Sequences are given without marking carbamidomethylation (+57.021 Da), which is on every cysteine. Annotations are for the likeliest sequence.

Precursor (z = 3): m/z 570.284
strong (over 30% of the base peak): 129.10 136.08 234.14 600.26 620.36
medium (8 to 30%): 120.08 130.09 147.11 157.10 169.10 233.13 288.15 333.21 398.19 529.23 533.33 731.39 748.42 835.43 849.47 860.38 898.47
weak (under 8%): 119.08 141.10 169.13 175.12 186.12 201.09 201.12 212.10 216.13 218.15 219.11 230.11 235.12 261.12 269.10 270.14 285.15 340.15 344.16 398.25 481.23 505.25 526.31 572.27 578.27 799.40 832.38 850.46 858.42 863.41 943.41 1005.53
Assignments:
129.10  y1-H2O
130.09  y1-NH3
136.08  immonium Y
141.10  int AP-CO
147.11  y1
169.10  int AP
201.12  int SI
212.10  int TQ-H2O
216.13  y2-H2O
230.11  int TQ
233.13  a2
234.14  y2
261.12  b2
270.14  int SSI-H2O
288.15  int SSI
333.21  y3
340.15  int HMA
398.19  b3
529.23  b4
533.33  y5
572.27  a5
600.26  b5
620.36  y6
731.39  y7-NH3
748.42  y7
849.47  y8
860.38  b7
943.41  b8-H2O
Peptide call: M(ox)IHMAPYTQSSIVSK
Match confidence: 0.98
Modified residues: oxidation on M1
Molecular formula: C74H121N19O23S2
Share of listed intensity explained: 77%
Bond coverage: 11 of 14
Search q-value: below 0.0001
Precursor neutral mass: 1707.830 Da
Stretches of unproven order: M1-I2, P6-Y7, S11-I12

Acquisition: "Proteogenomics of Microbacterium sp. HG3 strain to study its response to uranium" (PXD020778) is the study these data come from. The sample was taken from Microbacterium sp. Recorded for this sample: strain: HG3. The protease used was trypsin. Spectra from Q Exactive HF.